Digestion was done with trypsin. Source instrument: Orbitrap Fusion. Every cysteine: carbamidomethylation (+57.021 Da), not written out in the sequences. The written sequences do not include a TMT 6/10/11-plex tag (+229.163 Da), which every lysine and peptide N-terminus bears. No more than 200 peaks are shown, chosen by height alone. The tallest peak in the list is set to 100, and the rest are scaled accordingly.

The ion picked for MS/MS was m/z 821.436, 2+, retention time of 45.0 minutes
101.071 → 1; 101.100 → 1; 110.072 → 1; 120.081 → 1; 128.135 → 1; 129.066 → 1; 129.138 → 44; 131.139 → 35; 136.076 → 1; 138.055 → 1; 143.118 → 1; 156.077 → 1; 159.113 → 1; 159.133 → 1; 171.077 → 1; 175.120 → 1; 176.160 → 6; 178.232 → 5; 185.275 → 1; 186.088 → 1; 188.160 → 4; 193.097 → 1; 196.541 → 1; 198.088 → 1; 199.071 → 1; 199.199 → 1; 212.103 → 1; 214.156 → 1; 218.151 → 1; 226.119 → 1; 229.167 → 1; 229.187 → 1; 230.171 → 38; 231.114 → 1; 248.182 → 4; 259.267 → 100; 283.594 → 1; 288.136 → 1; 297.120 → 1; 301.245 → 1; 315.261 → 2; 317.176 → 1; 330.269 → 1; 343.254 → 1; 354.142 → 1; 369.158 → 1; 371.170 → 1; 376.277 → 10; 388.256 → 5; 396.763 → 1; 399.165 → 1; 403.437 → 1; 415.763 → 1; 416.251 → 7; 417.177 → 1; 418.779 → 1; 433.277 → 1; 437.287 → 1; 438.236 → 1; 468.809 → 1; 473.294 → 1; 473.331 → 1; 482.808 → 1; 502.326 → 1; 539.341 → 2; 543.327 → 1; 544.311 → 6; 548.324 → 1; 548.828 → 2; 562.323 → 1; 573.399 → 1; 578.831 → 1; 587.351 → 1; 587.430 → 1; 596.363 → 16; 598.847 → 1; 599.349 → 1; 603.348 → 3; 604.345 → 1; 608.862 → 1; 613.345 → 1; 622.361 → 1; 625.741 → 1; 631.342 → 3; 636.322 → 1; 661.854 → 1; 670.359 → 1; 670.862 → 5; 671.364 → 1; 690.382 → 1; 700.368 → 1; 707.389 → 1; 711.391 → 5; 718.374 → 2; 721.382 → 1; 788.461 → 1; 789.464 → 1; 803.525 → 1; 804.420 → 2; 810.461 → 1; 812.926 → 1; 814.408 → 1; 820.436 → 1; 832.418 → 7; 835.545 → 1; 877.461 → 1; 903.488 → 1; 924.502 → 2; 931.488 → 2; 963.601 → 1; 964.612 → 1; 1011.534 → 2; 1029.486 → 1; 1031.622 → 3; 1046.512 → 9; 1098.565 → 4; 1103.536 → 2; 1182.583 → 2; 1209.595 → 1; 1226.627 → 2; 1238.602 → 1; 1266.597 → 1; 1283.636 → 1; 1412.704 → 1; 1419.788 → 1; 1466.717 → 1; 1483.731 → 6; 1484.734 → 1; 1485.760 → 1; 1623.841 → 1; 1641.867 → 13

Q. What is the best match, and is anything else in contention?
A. {"WQSSNVN[Deamidated]GYK": 0.99}

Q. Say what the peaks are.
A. immonium Q (101.071), reporter (128.135), reporter (129.138), reporter (131.139), immonium Y (136.076), whole tag (230.171), y1 (376.277), a1 (388.256), b1 (416.251), int. QSSN (417.177), y2 (539.341), b2 (544.311), y3 (596.363), a3 (603.348), b3 (631.342), a4 (690.382), b4-H2O (700.368), y4 (711.391), b4 (718.374), a5 (804.420), y5 (810.461), precursor-NH3^2+ (812.926), b5-H2O (814.408), b5 (832.418), a6 (903.488), y6 (924.502), b6 (931.488), y7 (1011.534), b7-NH3 (1029.486), b7 (1046.512), y8 (1098.565), b8 (1103.536), y9-NH3 (1209.595), y9 (1226.627), a9 (1238.602), b9 (1266.597), precursor (1641.867)

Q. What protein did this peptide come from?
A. UDP-glucose 4-epimerase (galE, P55180), residues 327 to 336.

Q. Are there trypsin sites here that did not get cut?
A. None.

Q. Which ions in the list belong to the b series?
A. b1, b2, b3, b4, b5, b6, b7, b8 and b9.